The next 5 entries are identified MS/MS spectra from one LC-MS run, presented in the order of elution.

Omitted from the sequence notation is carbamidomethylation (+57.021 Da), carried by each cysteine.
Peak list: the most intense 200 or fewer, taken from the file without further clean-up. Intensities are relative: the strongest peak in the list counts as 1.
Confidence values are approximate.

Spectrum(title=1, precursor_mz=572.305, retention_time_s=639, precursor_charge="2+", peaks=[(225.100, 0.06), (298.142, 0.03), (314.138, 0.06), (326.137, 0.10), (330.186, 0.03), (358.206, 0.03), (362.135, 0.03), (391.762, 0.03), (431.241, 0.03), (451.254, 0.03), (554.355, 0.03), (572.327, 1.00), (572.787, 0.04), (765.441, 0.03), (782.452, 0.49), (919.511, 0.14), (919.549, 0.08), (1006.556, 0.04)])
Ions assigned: 225.100 b2+ | 451.254 y8-H2O++ | 782.452 y7+ | 919.511 y8+ | 1006.556 y9+
Best match: HSHPLTPAQR
Confidence in the match: 0.90
Modified residues: none; Elemental formula: C49H78N18O14; Protein: UDP-glucuronosyltransferase 3A2 (Ugt3a2, Q8JZZ0); Protein positions: 445-454; Protein's organism: Mus musculus

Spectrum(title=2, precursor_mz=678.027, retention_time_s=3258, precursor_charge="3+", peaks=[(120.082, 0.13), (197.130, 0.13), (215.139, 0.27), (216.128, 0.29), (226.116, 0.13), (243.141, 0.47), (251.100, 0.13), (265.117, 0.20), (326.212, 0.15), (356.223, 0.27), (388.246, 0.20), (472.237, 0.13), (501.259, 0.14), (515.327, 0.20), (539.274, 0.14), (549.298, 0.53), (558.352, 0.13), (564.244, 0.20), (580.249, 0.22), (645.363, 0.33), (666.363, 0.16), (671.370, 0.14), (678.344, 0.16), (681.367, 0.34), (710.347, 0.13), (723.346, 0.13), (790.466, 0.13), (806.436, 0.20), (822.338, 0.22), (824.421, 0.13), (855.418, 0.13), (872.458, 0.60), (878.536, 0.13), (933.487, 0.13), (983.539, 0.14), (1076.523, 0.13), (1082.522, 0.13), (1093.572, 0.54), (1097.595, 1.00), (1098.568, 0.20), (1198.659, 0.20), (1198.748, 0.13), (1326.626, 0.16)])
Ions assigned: 215.139 a2+ | 356.223 b3+ | 645.363 y5+ | 671.370 b6+ | 681.367 y11++ | 983.539 y8-NH3+ | 1198.659 y10+
Best match: EIIVTDYTPQNLQELQK
Confidence in the match: 0.90
Modified residues: none; Elemental formula: C90H146N22O31; Protein: Indolethylamine N-methyltransferase (Inmt, P40936); Protein positions: 81-97; Protein's organism: Mus musculus

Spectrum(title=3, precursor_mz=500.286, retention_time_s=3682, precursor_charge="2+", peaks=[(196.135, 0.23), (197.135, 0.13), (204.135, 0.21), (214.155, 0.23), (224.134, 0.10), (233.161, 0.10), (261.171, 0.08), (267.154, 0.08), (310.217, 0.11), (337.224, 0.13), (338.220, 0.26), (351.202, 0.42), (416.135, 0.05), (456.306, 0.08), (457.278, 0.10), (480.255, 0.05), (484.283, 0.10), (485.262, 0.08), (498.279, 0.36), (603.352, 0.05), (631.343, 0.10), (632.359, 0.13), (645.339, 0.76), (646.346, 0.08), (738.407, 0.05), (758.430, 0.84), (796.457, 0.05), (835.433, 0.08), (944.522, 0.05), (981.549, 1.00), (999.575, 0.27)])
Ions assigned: 204.135 y2+ | 214.155 a2+ | 337.224 b3-H2O+ | 351.202 y3+ | 484.283 b4-H2O+ | 498.279 y4+ | 645.339 y5+ | 646.346 y5+ isotope | 758.430 y6+ | 835.433 b7-H2O+
Best match: QILFFFGK
Confidence in the match: 0.99
Modified residues: none; Elemental formula: C52H74N10O10; Protein: Peroxisomal succinyl-coenzyme A thioesterase (Acot4, Q8BWN8); Protein positions: 401-408; Protein's organism: Mus musculus

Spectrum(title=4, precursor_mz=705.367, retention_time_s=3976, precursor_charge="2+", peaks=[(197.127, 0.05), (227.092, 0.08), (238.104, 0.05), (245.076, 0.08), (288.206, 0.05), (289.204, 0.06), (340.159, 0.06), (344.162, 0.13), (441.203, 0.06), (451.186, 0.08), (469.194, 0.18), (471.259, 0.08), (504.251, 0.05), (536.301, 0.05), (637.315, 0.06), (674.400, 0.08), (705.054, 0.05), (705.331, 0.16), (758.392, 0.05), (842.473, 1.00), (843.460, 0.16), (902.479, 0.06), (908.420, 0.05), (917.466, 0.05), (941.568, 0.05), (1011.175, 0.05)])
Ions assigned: 197.127 a2+ | 245.076 DE internal | 288.206 y2+ | 451.186 b4-H2O+ | 469.194 b4+ | 842.473 y8+
Best match: (pyro)-QLDEVPASIDALR
Confidence in the match: 0.90
Modified residues: cyclisation to pyroglutamate on the N-terminus; Elemental formula: C61H100N16O22; Protein: 2-Hydroxyacid oxidase 2 (Hao2, Q9NYQ2); Protein positions: 252-264; Protein's organism: Mus musculus

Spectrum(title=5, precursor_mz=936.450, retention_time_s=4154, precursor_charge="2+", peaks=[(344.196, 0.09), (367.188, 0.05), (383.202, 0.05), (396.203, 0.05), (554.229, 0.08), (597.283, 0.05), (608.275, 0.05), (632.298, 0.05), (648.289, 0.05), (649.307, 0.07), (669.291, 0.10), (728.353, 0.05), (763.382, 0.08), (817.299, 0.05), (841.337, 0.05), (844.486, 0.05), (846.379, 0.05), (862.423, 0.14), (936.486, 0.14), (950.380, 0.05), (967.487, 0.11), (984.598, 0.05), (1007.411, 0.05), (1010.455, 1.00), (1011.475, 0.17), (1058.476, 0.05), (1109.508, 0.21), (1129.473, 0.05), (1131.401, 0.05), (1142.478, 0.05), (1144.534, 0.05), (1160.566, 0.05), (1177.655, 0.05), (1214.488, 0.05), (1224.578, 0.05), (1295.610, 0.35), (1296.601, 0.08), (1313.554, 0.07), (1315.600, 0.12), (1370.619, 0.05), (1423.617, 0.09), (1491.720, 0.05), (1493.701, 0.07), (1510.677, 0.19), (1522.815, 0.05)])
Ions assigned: 344.196 b3-H2O+ | 669.291 y5+ | 763.382 b6+ | 1010.455 y8+ | 1109.508 y9+ | 1295.610 y10+ | 1493.701 y12-NH3+ | 1510.677 y12+
Best match: ITFSQWVPLMDESYR
Confidence in the match: 0.90
Modified residues: none; Elemental formula: C86H126N20O25S; Protein: Bifunctional epoxide hydrolase 2 (Ephx2, P34914); Protein positions: 58-72; Protein's organism: Mus musculus

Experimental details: Taxonomy: Mus musculus. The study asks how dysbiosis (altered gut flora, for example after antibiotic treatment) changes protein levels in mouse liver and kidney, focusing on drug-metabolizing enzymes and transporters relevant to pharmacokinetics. Liver and kidney membrane fractions (crude and plasma membrane), digested and analysed on a TripleTOF 5600 in information-dependent acquisition mode. Enzymatic digestion was performed using trypsin. Spectra from TripleTOF 5600.